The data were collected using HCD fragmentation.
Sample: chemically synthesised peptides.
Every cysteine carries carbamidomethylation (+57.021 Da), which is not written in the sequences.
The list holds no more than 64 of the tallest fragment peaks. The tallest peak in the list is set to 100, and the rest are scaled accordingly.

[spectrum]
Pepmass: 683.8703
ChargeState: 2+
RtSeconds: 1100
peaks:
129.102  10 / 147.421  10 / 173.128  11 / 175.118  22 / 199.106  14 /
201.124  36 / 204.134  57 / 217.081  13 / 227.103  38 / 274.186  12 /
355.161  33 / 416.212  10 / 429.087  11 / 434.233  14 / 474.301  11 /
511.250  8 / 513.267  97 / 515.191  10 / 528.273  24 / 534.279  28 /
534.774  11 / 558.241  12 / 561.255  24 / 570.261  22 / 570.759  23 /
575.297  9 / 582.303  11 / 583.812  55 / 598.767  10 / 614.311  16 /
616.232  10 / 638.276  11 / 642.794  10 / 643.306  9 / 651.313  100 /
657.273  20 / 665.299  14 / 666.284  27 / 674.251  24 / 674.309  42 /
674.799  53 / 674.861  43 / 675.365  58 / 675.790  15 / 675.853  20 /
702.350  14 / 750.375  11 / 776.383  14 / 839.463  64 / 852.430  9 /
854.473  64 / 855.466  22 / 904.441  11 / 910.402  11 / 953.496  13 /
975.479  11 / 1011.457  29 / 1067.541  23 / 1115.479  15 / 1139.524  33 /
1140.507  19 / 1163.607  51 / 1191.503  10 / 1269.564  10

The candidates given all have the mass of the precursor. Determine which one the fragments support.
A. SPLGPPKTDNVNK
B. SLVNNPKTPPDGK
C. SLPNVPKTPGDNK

B, which is SLVNNPKTPPDGK.

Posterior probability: 99%
Interpreted peaks: 129.102 y1-H2O+, 173.128 a2+, 199.106 int. TP, 201.124 b2+, 204.134 y2+, 416.212 y4+, 511.250 b5-NH3+, 513.267 y5+, 528.273 b5+, 534.279 y10++, 575.297 y11-NH3++, 582.303 b11++, 583.812 y11++, 614.311 y6+, 674.861 prec-H2O++, 675.365 prec-NH3++, 839.463 y8+, 854.473 b8+, 953.496 y9+, 1067.541 y10+, 1163.607 b11+